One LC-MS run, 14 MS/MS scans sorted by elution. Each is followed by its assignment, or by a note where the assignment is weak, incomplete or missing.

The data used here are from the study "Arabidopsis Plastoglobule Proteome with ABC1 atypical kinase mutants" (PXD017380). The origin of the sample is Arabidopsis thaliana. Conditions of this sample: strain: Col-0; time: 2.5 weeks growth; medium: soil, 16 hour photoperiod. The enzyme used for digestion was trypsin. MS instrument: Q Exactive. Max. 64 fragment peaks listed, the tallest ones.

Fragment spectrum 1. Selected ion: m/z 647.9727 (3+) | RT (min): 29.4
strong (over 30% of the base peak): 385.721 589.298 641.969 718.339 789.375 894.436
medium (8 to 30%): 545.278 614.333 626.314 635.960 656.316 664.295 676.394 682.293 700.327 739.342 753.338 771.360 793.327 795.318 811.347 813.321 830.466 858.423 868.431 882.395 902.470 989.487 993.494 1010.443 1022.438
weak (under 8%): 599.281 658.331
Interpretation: LSEKEAEAASLAEDAQQK, carrying an aluminium ion in place of three protons (+23.958 Da) at an undetermined site - tentative
Neutral mass: 1940.896 Da
Peak labels:
589.298,y5
641.969,parent-H2O^3+
664.295,b6-H2O
682.293,b6
700.327,y6-H2O
718.339,y6
771.360,y7-H2O
789.375,y7
793.327,b7-H2O
811.347,b7
882.395,b8
902.470,y8
989.487,y9
1022.438,b10-H2O

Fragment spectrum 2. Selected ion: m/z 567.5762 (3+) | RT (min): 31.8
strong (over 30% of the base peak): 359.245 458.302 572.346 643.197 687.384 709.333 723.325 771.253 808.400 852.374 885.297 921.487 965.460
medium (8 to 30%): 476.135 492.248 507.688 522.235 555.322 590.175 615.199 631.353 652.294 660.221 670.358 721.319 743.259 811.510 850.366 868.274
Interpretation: DYNPEQNEDNVLAR + an aluminium ion in place of three protons (+23.958 Da) (site open) - good
Neutral mass: 1699.707 Da
Peak labels:
359.245,y3
458.302,y4
555.322,y5-NH3
572.346,y5
615.199,a5
643.197,b5
670.358,y6-NH3
687.384,y6
743.259,a6
771.253,b6
868.274,b7-NH3
885.297,b7

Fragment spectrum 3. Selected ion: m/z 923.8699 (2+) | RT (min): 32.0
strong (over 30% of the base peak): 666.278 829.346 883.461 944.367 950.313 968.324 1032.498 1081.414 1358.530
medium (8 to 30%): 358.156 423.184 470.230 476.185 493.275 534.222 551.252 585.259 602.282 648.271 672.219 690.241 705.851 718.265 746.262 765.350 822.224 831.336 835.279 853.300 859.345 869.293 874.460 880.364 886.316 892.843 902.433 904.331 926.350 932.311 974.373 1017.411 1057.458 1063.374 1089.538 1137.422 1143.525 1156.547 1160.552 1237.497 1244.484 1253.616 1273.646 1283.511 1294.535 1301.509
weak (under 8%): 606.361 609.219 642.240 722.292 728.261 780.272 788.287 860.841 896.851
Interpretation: LDESTGYIDYDQM(ox)EK + an aluminium ion in place of three protons (+23.958 Da) (site open) - good
Neutral mass: 1845.725 Da
Peak labels:
358.156,b3
423.184,y3
534.222,y4-NH3
551.252,y4
585.259,b6-H2O
602.282,y5-CH4SO
642.240,y10-H2O^2+
648.271,y5-H2O
666.278,y5
829.346,y6
904.331,y7-CH4SO
950.313,y7-H2O
968.324,y7
1017.411,y8-CH4SO
1081.414,y8
1237.497,y10-CH4SO
1244.484,y9
1301.509,y10

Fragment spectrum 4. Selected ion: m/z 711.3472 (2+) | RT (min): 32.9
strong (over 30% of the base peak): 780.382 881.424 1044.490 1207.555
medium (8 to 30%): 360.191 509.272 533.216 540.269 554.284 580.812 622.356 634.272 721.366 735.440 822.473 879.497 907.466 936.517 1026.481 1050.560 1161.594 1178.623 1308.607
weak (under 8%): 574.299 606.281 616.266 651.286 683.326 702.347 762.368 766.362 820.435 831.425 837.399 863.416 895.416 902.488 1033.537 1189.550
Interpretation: LTYYTPEYE(me)TK - tentative; else LTYYTPE(me)YETK - tentative
Neutral mass: 1420.680 Da
Peak labels, taking the likeliest candidate:
360.191,b3-H2O
554.284,y4
634.272,internal-PEYE(me)T
683.326,y5
702.347,parent-H2O^2+
762.368,y6-H2O
780.382,y6
863.416,y7-H2O
881.424,y7
1026.481,y8-H2O
1044.490,y8
1189.550,y9-H2O
1207.555,y9
1308.607,y10

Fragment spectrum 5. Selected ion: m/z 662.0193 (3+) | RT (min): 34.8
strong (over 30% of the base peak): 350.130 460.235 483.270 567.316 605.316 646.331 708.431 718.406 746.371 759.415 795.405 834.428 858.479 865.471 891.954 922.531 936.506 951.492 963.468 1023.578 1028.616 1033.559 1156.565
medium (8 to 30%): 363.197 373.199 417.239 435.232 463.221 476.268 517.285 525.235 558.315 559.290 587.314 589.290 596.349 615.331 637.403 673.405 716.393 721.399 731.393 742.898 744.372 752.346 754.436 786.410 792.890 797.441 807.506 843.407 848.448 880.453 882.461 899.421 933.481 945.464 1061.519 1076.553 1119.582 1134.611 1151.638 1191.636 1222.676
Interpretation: TTSPIHK(fo)SAPAFIELDTK - fair
Neutral mass: 1983.036 Da
Peak labels:
476.268,y4
517.285,y9^2+
587.314,y5-H2O
605.316,y5
718.406,y6
742.898,y13^2+
746.371,b14-NH3^2+
848.448,y7-NH3
865.471,y7
880.453,b8
882.461,y16-H2O^2+
933.481,b9-H2O
936.506,y8
951.492,b9
1033.559,y9
1119.582,b11
1191.636,y11

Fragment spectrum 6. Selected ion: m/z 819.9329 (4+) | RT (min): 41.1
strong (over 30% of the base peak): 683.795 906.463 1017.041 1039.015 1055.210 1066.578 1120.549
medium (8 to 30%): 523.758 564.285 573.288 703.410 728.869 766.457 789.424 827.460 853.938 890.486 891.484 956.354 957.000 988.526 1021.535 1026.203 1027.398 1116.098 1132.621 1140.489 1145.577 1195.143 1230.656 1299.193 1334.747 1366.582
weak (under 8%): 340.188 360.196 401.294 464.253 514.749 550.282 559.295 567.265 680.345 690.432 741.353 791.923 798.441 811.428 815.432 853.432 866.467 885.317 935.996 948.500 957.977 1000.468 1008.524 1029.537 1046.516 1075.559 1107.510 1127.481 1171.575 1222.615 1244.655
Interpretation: LSGGDHIHAGTVVGK(fo)LEGDRESTLGFVDLLR - tentative
Neutral mass: 3275.702 Da
Peak labels:
401.294,y3
514.749,b11-H2O^2+
523.758,b11^2+
564.285,b12-H2O^2+
573.288,b12^2+
680.345,b7
789.424,y14^2+
815.432,parent-H2O^4+
853.938,y15^2+
866.467,y24^3+
988.526,y17^2+
1008.524,y18-NH3^2+
1017.041,y18^2+
1026.203,y29^3+
1046.516,b11
1055.210,y30^3+
1066.578,y19^2+
1116.098,y20^2+
1145.577,b12
1195.143,y22^2+
1230.656,y23^2+
1244.655,b13
1299.193,y24^2+

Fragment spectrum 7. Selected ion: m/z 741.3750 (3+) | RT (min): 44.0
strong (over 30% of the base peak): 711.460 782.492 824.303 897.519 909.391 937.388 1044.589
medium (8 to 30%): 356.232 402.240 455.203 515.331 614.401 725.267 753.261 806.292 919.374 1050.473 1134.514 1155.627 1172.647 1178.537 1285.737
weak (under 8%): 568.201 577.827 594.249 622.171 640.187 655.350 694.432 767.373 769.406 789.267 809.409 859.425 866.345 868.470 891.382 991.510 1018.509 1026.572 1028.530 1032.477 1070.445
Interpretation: ALGEAQDDILQFDAPVLINR with an aluminium ion in place of three protons (+23.958 Da); the site is not settled - good
Neutral mass: 2221.103 Da
Peak labels:
356.232,y6^2+
515.331,y4
577.827,y10-H2O^2+
614.401,y5
694.432,y6-NH3
711.460,y6
769.406,y13^2+
782.492,y7
806.292,b8-H2O
824.303,b8
897.519,y8
909.391,a9
919.374,b9-H2O
937.388,b9
1026.572,y9-H2O
1044.589,y9
1050.473,b10
1155.627,y10-NH3
1172.647,y10
1178.537,b11
1285.737,y11

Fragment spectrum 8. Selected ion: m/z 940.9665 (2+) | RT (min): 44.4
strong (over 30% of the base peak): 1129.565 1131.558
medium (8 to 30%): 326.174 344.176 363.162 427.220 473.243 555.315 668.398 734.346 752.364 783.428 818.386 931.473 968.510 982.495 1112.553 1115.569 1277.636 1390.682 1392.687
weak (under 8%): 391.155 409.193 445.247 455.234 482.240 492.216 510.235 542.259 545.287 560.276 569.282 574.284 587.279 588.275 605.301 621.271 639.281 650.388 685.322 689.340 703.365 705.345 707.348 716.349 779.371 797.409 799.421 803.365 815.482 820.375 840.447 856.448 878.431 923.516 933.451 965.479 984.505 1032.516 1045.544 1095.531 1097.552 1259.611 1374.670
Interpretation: EITFNFPTIDKLDGQE(me) - speculative; else EITFNFPTIDKLD(me)GQE - speculative; else EITFNFPTIDK(me)LDGQE - speculative; else EITFNFPTID(me)KLDGQE - speculative
Organism: Arabidopsis thaliana | Neutral mass: 1879.918 Da
Peak labels, taking the likeliest candidate:
326.174,b3-H2O
344.176,b3
427.220,internal-PTID
473.243,b4-H2O
510.235,internal-TFNF
555.315,internal-PTIDK
587.279,b5-H2O
588.275,b5-NH3
605.301,b5
668.398,internal-PTIDKL
703.365,y6
734.346,b6-H2O
752.364,b6
818.386,y7
931.473,y8
933.451,b8-NH3
1032.516,y9
1045.544,b9-H2O
1112.553,y10-NH3
1129.565,y10
1259.611,y11-NH3
1390.682,y12

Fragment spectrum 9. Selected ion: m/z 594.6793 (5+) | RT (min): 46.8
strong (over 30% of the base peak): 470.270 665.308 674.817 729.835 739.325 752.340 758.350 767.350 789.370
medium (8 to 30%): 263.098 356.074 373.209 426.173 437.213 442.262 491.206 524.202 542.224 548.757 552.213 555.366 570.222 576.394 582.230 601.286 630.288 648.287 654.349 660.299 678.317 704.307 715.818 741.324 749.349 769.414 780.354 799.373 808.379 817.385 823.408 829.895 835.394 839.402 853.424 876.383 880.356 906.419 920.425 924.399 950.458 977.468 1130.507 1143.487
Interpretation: GSYDFLGLNYYVTQYAHALDPSPPEK and an aluminium ion in place of three protons (+23.958 Da), position not fixed by the fragments - tentative
Neutral mass: 2968.360 Da
Peak labels:
373.209,y3
470.270,y4
542.224,a5
548.757,y10-H2O^2+
552.213,b5-H2O
570.222,b5
654.349,y6
665.308,b6-H2O
674.817,y12^2+
729.835,y13-H2O^2+
780.354,y14-H2O^2+
789.370,y14^2+
829.895,y15-H2O^2+
835.394,b8-H2O
853.424,b8
906.419,y8
920.425,y16^2+
977.468,y9
1130.507,b10

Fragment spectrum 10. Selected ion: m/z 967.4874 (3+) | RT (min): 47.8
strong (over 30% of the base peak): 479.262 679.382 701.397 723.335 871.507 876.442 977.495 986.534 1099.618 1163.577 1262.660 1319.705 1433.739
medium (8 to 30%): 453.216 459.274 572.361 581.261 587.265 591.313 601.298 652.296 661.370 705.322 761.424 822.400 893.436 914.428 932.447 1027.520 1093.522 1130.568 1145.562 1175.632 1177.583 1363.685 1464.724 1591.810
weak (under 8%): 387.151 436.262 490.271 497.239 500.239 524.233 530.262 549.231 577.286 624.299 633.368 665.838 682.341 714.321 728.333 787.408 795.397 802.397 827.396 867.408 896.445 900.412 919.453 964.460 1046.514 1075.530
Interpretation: TVEEQIMTIYTGTNGYLDGLEIGQVR - good
Share of listed intensity explained: 44% | Cleavages seen: 12 of 25 | Organism: Arabidopsis thaliana | Neutral mass: 2899.440 Da
Peak labels:
387.151,internal-EEQ
436.262,y8^2+
459.274,y4
500.239,internal-EEQI
572.361,y5
587.265,b5
682.341,b6-H2O
701.397,y6
787.408,y15-H2O^2+
871.507,y8
914.428,b8-H2O
919.453,y17-H2O^2+
932.447,b8
986.534,y9
1027.520,b9-H2O
1099.618,y10
1262.660,y11
1319.705,y12
1433.739,y13
1591.810,y15

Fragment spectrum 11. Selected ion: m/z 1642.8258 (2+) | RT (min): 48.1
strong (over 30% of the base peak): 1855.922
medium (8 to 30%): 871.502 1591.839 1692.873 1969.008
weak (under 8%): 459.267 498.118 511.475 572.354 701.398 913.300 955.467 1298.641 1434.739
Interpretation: SAPLTVEEQIM(ox)TIYTGTNGYLDGLEIGQVR - good
Share of listed intensity explained: 86% | Cleavages seen: 8 of 29 | Organism: Arabidopsis thaliana | Neutral mass: 3283.637 Da
Peak labels:
459.267,y4
572.354,y5
701.398,y6
871.502,y8
955.467,b9
1298.641,b12-H2O
1692.873,y16
1855.922,y17
1969.008,y18

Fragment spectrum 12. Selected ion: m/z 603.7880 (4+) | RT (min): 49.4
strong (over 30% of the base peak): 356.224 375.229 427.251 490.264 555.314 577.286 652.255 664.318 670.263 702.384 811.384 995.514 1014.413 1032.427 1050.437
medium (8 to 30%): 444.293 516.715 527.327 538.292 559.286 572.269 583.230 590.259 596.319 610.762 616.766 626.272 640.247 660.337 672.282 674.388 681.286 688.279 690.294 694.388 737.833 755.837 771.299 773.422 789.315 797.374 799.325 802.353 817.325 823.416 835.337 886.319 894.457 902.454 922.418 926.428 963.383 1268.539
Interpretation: LELAQFAELEAFSQFSSDLDK + an aluminium ion in place of three protons (+23.958 Da) (site open) - good
Organism: Arabidopsis thaliana | Neutral mass: 2411.123 Da
Peak labels:
356.224,b3
375.229,y3
427.251,b4
516.715,y9-H2O^2+
538.292,b5-NH3
555.314,b5
583.230,y5-H2O
590.259,y10-H2O^2+
670.263,y6-H2O
674.388,a6
688.279,y6
690.294,y12-H2O^2+
702.384,b6
755.837,y13^2+
773.422,b7
817.325,y7-H2O
835.337,y7
902.454,b8
963.383,y8
1032.427,y9-H2O
1050.437,y9
1268.539,y11

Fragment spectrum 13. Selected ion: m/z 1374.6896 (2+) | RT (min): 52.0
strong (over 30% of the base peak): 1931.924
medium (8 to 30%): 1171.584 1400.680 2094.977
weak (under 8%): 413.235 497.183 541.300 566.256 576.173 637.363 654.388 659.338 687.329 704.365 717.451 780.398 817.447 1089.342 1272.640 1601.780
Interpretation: DLLAQLYPSFAEGATPFFTLNW(diox)SK - tentative
Neutral mass: 2747.365 Da
Peak labels:
413.235,b4
541.300,b5
566.256,y4
637.363,b6-NH3
654.388,b6
780.398,y6
817.447,b7
1171.584,y9
1272.640,y10
1400.680,y12
1931.924,y17
2094.977,y18

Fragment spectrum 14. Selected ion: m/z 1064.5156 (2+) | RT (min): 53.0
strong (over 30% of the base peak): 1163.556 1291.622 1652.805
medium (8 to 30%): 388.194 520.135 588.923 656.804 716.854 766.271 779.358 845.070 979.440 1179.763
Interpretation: QYLAPYTGAALAEYFMYR - good
Share of listed intensity explained: 72% | Cleavages seen: 5 of 17 | Organism: Arabidopsis thaliana | Neutral mass: 2127.017 Da
Peak labels:
388.194,b3-NH3
779.358,y5
979.440,y7
1163.556,y9
1291.622,y11
1652.805,y14